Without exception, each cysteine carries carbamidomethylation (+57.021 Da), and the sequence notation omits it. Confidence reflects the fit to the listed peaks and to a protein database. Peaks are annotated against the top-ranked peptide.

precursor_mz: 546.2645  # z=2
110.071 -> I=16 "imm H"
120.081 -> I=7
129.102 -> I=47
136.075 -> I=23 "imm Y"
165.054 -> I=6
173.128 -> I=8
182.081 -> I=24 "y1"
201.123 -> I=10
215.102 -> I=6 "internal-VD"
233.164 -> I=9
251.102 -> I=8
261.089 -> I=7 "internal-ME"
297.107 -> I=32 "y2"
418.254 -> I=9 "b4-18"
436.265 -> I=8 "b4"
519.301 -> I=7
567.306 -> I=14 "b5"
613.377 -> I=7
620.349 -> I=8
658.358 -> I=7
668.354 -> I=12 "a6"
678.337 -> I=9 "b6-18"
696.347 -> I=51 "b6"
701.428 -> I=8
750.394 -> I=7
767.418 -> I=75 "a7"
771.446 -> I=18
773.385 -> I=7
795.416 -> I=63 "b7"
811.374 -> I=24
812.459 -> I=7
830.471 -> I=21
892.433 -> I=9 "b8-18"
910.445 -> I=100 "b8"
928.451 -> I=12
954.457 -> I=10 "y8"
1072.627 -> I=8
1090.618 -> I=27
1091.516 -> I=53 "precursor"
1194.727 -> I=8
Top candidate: HGKIMEVDY
Reliability: high, 99%
Modifications: none
Chemical formula: C48H74N12O15S
Error: +2.5 ppm
Matched intensity: 66%
Cleavages seen: 6 of 8
Residues the ladder does not order: G2-I4

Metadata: No protease step here; the peptides were measured undigested. Which instrument? Orbitrap Fusion Lumos.